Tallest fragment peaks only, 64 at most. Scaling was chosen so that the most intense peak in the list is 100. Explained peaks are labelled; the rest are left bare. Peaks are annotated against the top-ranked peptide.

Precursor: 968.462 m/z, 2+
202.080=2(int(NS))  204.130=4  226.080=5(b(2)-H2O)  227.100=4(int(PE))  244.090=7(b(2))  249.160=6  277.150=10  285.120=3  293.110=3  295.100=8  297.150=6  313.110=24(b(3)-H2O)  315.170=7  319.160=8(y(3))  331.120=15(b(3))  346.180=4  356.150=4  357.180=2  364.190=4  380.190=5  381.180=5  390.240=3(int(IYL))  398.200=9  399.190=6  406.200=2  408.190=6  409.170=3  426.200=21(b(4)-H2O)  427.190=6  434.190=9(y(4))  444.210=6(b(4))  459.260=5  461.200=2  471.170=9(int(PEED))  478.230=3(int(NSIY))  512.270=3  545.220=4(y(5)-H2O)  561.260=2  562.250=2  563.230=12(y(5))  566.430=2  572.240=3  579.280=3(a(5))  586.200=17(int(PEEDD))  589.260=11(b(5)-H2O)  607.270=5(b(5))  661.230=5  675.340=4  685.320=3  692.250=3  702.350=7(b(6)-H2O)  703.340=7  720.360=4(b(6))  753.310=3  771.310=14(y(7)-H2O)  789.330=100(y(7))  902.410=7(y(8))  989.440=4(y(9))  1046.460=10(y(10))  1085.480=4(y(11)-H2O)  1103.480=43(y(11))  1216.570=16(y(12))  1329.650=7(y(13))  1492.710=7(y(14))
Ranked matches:
* ENSIYLIGGSIPEEDDGK	firm
Mods: none
Matched intensity: 72%
Bonds covered: 13 of 17
Observed mass: 1934.909 Da
Residues whose order the peaks leave open: E1-N2, P12-E13, D16-K18

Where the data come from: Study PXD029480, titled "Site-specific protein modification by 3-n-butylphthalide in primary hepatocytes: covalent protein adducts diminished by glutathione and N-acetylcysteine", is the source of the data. The biological material was derived from Rattus norvegicus. The digest was prepared with trypsin. Acquisition instrument: Q Exactive HF-X.